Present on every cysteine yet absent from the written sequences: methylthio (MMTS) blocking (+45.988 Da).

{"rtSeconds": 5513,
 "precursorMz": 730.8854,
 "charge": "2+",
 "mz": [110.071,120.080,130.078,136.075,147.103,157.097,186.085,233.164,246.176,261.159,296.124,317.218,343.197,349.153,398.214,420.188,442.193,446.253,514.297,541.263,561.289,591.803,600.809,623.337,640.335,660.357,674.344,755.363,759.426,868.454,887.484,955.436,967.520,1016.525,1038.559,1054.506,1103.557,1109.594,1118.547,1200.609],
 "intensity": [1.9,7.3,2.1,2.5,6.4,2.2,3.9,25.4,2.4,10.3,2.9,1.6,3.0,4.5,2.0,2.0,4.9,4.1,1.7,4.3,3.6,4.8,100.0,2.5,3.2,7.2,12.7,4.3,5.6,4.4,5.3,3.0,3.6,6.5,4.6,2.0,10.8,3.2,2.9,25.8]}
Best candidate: IFPSEQVVDEAVK
ID confidence: high
Chemical formula: C66H105N15O22
Precursor mass error: +0.3 ppm
Share of listed intensity explained: 77%
Bonds covered: 9 of 12
From protein: Probable enoyl-CoA hydratase, mitochondrial (HPBE_LOCUS1456, A0A183F5L4)
Protein positions: 171-183
Taxon: Heligmosomoides polygyrus
Residues whose order the peaks leave open: D9-E10, A11-K13
Peak identities: 317.218 y3+, 561.289 y5+, 660.357 y6+, 759.426 y7+, 887.484 y8+, 1016.525 y9+, 1103.557 y10+, 1200.609 y11+, 600.809 y11++, 674.344 y12++, 261.159 b2+, 591.803 y11-H2O++, 233.164 a2+, 442.193 PSEQ internal, 541.263 PSEQV internal, 640.335 PSEQVV internal, 120.080 immonium F

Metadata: organism=Heligmosomoides polygyrus bakeri. The enzyme used for digestion was trypsin. Acquisition was done on LTQ Orbitrap Elite.